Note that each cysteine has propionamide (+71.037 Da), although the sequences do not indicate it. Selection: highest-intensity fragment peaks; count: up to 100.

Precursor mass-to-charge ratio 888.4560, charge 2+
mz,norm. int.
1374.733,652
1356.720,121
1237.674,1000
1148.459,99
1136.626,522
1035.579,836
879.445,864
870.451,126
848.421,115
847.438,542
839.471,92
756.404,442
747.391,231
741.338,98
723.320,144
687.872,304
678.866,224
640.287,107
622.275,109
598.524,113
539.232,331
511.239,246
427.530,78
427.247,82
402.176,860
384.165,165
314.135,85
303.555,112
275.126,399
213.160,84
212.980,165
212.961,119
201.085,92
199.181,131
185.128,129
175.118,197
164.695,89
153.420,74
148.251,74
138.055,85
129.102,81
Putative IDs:
- TYHHTTPVTSLYSLR (confidence 0.99)
Modifications: none | Elemental formula: C80H122N22O24 | Error: -1.6 ppm | Explained intensity: 75% | Taxon: Bos taurus | Observed mass: 1774.897 Da | Order taken from the database: T1-Y2, P7-L14
Identified fragments: 175.118 = y(1); 1035.579 = y(9); 1136.626 = y(10); 1237.674 = y(11); 1374.733 = y(12); 687.872 = y(12)++; 756.404 = y(13)++; 402.176 = b(3); 539.232 = b(4); 640.287 = b(5); 741.338 = b(6); 1356.720 = y(12)-H2O; 678.866 = y(12)-H2O++; 747.391 = y(13)-H2O++; 384.165 = b(3)-H2O; 622.275 = b(5)-H2O; 723.320 = b(6)-H2O; 511.239 = a(4); 879.445 = precursor-H2O++; 275.126 = internal-HH

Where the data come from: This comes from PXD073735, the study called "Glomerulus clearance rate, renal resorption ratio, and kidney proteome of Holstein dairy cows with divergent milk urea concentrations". Taxon: Bos taurus. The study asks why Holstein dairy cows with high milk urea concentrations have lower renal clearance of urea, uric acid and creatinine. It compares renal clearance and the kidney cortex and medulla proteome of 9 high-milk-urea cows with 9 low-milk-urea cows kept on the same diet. Recorded for this sample: strain: German Holstein; material: kidney cortex and medulla; medium: total mixed ration, 15% crude protein. The proteins were cleaved with trypsin. The measurements were made on Q Exactive HF.